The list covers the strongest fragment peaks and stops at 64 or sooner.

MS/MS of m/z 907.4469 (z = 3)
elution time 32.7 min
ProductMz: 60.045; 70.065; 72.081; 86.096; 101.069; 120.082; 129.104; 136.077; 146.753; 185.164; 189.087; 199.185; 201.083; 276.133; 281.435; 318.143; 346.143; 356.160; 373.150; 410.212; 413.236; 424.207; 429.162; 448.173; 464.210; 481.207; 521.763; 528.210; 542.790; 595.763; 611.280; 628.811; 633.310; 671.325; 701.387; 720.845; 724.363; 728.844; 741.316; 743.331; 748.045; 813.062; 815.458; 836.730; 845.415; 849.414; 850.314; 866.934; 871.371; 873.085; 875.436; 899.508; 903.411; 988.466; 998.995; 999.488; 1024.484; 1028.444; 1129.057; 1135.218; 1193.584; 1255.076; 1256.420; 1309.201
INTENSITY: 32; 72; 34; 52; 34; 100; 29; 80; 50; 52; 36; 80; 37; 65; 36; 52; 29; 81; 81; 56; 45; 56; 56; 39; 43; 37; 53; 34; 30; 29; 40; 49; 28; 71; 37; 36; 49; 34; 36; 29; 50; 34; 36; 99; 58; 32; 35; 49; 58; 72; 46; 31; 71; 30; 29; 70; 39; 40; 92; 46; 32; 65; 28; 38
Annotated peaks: y10^2 521.76; y12^2 +VD 628.81; y14^2 +AE 728.84; y16^2 +YI 866.93; y18^2 +YT 999.00; y20^2 +FL 1129.06; b2 +ST 189.09; b4 +FQ 464.21; b5 +F 611.28; b6 +L 724.36; b8 +YT 988.47; b3-H2O 318.14; a1 60.05; int. IAEV 413.24; immonium V 72.08; immonium L/I 86.10; immonium Q 101.07; immonium F 120.08; immonium Y 136.08
Assignment: STFQFLYTYIAEVDGEISASHVSR 0.75
Neutral mass: 2719.319 Da

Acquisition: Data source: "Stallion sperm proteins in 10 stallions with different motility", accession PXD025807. The specimen is from Equus caballus. Conditions of this sample: material: spermatozoa; method: reversed-phase UHPLC, positive ESI, Q-TOF, auto MS/MS, label-free. Enzyme: trypsin. Peptides were fragmented with CID.